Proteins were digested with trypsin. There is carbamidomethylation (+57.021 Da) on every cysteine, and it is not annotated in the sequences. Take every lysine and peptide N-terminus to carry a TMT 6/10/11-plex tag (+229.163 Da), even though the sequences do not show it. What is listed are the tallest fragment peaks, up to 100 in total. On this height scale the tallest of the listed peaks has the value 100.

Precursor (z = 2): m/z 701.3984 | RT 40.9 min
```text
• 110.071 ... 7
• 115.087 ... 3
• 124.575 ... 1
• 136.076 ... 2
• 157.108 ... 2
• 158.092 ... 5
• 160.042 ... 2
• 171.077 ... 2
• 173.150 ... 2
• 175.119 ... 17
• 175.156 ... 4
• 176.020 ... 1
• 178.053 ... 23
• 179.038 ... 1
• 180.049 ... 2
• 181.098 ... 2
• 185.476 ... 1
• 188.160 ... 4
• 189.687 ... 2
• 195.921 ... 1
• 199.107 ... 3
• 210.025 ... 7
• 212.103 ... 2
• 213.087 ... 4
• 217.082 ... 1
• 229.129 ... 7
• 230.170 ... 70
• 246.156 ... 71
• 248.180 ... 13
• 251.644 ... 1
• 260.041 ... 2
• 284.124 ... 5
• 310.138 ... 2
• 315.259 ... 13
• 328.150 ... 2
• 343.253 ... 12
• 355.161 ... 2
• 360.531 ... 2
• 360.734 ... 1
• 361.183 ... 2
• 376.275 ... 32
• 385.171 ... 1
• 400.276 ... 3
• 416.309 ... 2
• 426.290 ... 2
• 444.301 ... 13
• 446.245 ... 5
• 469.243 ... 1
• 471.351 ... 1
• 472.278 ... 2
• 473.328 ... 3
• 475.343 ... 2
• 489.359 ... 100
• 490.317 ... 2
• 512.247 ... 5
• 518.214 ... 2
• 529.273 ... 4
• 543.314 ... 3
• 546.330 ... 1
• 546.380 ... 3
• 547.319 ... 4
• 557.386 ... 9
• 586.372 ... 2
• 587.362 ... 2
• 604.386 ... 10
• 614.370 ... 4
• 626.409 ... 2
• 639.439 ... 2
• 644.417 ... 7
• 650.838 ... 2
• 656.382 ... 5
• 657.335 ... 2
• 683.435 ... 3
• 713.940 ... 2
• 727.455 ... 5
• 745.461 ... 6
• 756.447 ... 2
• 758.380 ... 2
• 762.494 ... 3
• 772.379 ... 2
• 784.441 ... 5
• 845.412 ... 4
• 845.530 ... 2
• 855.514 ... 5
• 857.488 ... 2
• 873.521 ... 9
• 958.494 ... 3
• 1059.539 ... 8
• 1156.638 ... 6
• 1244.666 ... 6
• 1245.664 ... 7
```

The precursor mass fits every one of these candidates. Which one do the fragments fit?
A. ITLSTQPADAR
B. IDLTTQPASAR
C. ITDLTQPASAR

A, that is, ITLSTQPADAR.

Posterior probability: 0.99
Peak identities:
* 246.156 = y2
* 230.170 = whole tag
* 175.119 = y1
* 444.301 = b2
* 315.259 = a1
* 343.253 = b1
* 873.521 = b6
* 557.386 = b3
* 1059.539 = y10
* 229.129 = y2-NH3
* 644.417 = b4
* 1156.638 = b9
* 745.461 = b5
* 855.514 = b6-H2O
* 727.455 = b5-H2O
* 284.124 = internal PAD
* 158.092 = y1-NH3
* 512.247 = y5-NH3
* 845.412 = y8
* 529.273 = y5
* 958.494 = y9
* 845.530 = a6
* 157.108 = y1-H2O
* 355.161 = internal PADA
* 657.335 = y6
* 426.290 = b2-H2O
* 416.309 = a2
* 758.380 = y7
* 361.183 = y3
* 626.409 = b4-H2O